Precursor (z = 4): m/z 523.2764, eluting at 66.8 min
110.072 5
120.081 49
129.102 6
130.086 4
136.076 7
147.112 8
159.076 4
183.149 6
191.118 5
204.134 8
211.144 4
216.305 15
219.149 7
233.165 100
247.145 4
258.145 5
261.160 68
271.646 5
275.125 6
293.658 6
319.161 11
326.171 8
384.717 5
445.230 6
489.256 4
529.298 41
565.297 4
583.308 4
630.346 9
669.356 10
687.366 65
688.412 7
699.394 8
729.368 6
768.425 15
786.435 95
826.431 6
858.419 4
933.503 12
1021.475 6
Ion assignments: 110.07 is immonium H, 129.10 is y1-H2O, 130.09 is y1-NH3, 136.08 is immonium Y, 147.11 is y1, 275.13 is b2, 293.66 is b5(2+), 489.26 is b4, 699.39 is b6, 729.37 is y7, 858.42 is y8, 1021.48 is y9
ID: HHITPLLSAVYEGHVSCVK
Reliability: 90%
Elemental formula: C94H148N26O26S; Calculated monoisotopic mass: 2089.0779 Da; From protein: Myotrophin (Mtpn, P62774); Measured neutral mass: 2089.076 Da; Stretches of unproven order: I3-T4, L7-V10, G13-V18
Probable co-eluting peptide: LFVGTPIDGK [z=2] - 204.13 is y2, 261.16 is b2, 319.16 is y3, 529.30 is y5, 630.35 is y6, 687.37 is y7, 786.44 is y8, 933.50 is y9

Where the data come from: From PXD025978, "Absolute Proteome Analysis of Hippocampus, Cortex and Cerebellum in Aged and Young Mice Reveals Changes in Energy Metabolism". The sample material stems from Mus musculus. Digest: trypsin. Acquisition: HCD on Q Exactive HF.